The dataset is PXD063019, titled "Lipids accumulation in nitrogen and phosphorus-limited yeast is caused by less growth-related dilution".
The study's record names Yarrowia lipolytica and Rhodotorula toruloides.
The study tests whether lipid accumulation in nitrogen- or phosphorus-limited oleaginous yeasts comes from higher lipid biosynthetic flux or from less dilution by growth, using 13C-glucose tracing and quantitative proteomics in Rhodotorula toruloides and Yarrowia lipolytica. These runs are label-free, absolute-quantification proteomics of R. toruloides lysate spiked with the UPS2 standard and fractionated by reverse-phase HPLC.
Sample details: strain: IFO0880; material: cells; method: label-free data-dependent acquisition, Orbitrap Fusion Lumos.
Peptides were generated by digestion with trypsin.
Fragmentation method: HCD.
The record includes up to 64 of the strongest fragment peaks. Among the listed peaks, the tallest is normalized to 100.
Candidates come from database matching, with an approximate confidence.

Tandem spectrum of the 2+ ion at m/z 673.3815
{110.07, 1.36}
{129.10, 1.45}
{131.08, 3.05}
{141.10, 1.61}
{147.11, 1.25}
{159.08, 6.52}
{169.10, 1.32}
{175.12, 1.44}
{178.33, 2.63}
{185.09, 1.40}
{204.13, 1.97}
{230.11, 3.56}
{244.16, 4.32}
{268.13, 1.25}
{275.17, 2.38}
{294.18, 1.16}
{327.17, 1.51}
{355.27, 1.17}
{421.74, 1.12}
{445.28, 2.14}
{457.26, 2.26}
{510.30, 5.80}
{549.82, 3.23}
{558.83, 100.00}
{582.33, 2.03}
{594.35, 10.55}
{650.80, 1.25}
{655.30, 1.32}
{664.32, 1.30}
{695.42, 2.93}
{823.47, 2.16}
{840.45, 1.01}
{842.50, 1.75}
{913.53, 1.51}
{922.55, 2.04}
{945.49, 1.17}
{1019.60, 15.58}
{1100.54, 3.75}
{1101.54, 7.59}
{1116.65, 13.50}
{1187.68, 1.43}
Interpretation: SAAPPVQLHGLAGK 99%
Modifications: none; Calculated mass: 1344.7514 Da; Observed mass: 1344.748 Da; Order not fixed by the main ion series: S1-A2, G10-L11
Marked peaks:
immonium H 110.07
y(1)-H2O 129.10
a(2) 131.08
int AP-CO 141.10
y(1) 147.11
b(2) 159.08
int AP 169.10
y(2) 204.13
b(3) 230.11
y(3) 275.17
int PPV 294.18
b(4) 327.17
y(5) 445.28
y(10)++ 510.30
y(11)++ 558.83
y(6) 582.33
y(12)++ 594.35
y(7) 695.42
y(8) 823.47
y(9) 922.55
y(10) 1019.60
y(11) 1116.65
y(12) 1187.68